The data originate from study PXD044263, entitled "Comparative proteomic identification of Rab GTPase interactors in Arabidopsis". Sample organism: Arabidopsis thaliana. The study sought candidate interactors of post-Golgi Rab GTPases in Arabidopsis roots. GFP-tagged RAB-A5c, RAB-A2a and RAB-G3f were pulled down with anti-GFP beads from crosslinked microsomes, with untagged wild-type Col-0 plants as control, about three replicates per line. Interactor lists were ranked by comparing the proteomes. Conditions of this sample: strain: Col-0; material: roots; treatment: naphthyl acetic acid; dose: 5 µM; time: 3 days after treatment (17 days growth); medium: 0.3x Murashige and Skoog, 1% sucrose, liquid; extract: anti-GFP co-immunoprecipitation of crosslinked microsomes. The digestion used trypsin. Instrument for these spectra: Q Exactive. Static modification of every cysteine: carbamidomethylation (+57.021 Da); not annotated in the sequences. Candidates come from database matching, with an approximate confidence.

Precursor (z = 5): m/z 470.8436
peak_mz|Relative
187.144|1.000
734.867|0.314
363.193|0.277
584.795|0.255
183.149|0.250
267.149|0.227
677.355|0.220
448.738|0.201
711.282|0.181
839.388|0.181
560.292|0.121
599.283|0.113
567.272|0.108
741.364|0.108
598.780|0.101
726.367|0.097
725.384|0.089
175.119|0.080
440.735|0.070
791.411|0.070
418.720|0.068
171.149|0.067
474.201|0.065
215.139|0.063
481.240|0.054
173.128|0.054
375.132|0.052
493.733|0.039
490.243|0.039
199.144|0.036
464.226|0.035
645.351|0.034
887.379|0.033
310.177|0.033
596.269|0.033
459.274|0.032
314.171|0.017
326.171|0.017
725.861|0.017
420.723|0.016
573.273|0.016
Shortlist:
1) VVDAMGVPIDGKGALSDHEQRR [0.99]
Chemical formula: C98H164N32O33S | Theoretical neutral mass: 2349.1859 Da | Precursor mass error: -1.8 ppm | Intensity explained: 36% | Backbone bonds with an ion: 12 of 21 | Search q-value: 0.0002 | Measured neutral mass: 2349.182 Da
Identified fragments:
m/z 734.87: y13++
m/z 363.19: y5++
m/z 584.80: y10++
m/z 677.36: y12++
m/z 560.29: y15+++
m/z 725.38: y5
m/z 175.12: y1
m/z 791.41: y14++
m/z 171.15: a2
m/z 375.13: int(DAMG)
m/z 490.24: y13+++
m/z 199.14: b2
m/z 464.23: y7++
m/z 459.27: y3
m/z 314.17: b3
m/z 326.17: int(PID)
m/z 725.86: y13-H2O++
m/z 573.27: b6